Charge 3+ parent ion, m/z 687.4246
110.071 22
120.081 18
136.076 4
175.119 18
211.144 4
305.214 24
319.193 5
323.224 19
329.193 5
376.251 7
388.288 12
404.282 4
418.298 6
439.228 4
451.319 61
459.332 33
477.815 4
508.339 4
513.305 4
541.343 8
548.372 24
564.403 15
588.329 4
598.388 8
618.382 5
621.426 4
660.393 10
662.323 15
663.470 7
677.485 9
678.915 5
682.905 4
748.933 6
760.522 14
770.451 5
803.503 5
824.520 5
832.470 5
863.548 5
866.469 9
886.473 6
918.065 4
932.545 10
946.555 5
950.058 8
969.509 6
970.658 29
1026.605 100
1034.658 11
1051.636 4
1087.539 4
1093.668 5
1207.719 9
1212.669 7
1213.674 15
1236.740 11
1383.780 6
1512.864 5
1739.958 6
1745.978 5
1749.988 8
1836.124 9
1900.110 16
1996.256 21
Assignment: (tmtpro)-SK(tmtpro)SDPIM(ox)LLK(tmtpro)
Conf.: 99%
Lower-ranked matches: none in contention
Mods: a TMTpro tag on the N-terminus, a TMTpro tag on K2, oxidation on M7 and a TMTpro tag on K10
Molecular formula: C74[13C]21H165N15[15N]6O25S
Matched intensity: 39%
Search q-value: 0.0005
Taxon: Mus musculus
Residues whose order the peaks leave open: S1-D4, P5-I6
Matched peaks:
ion	m/z
cleaved tag	305.21
y1	451.32
y2	564.40
y3	677.49
b8^2	748.93
y4-CH4SO	760.52
y4	824.52
y6-CH4SO	970.66
b4	1026.61
y6	1034.66
b6	1236.74
b7	1383.78

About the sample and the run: Taxonomy: Mus musculus. Recorded for this sample: strain: C57BL/6J; genotype: wild type; mixed in run: ages 6, 15, 24 and 30 months. Proteolysis was carried out with trypsin. The experiment used Orbitrap Fusion Lumos as its mass spectrometer.